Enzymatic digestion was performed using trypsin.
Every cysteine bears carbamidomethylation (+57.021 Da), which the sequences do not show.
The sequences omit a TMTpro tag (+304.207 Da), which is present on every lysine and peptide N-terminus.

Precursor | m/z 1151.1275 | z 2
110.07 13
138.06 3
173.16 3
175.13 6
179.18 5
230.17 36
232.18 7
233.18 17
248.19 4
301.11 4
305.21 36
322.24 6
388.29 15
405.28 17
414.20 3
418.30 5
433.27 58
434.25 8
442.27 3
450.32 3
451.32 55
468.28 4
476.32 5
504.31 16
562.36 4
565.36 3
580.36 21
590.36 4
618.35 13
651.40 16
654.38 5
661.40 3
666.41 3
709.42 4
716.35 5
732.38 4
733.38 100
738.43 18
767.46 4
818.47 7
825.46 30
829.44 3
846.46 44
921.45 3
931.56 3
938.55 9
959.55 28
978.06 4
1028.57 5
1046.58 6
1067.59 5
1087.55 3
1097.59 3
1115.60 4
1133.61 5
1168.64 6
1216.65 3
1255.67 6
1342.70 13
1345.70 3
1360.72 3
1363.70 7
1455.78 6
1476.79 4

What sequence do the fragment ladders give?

The precursor sits at m/z 1151.1275 with charge 2+, so the neutral mass is 2300.240 Da.

We read the y series from the C-terminus, starting from water plus a proton (19.018):
y1 451.32: +432.30 = K(+304.21)
y2 580.36: +129.04 = E
y3 651.40: +71.04 = A
y4 738.43: +87.03 = S
y5 825.46: +87.03 = S
y6 938.55: +113.09 = L/I
y7 1067.59: +129.04 = E
y8 1168.64: +101.05 = T
y9 1255.67: +87.03 = S
y10 1342.70: +87.03 = S
y11 1455.78: +113.08 = L/I
Last y -> MH+ (whole peptide): 845.47 = a gap, left open

b ions: N-terminus first, starting mass one proton (1.007):
b1 433.27: +432.26 = Q with the terminal +304.21
b2 504.31: +71.04 = A
b3 618.35: +114.04 = N
b4 733.38: +115.03 = D
b5 846.46: +113.08 = L/I
b6 959.55: +113.09 = L/I
b7 1046.58: +87.03 = S
b8 1133.61: +87.03 = S
b10 1363.70: +230.09 = a gap that fits E + T, or M + V (order open)
b11 1476.79: +113.09 = L/I

Calculated mass 2300.236 Da; matched peptide QANDIISSTEISSAEK. The mass differences alone cannot distinguish L from I.

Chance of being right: 0.99
Fragment annotation:
733.38 → b4
433.27 → b1
451.32 → y1
846.46 → b5
305.21 → intact tag
825.46 → y5
959.55 → b6
580.36 → y2
738.43 → y4
405.28 → a1
651.40 → y3
504.31 → b2
618.35 → b3
1342.70 → y10
938.55 → y6
1363.70 → b10
818.47 → a5
1455.78 → y11
1255.67 → y9
1168.64 → y8
1046.58 → b7
1133.61 → b8
1067.59 → y7
716.35 → b4-17
476.32 → a2
1028.57 → b7-18
590.36 → a3
1476.79 → b11
301.11 → int AND
562.36 → y2-18
1115.60 → b8-18
414.20 → int ANDI
1345.70 → b10-18
931.56 → a6
829.44 → b5-17
1216.65 → b9-18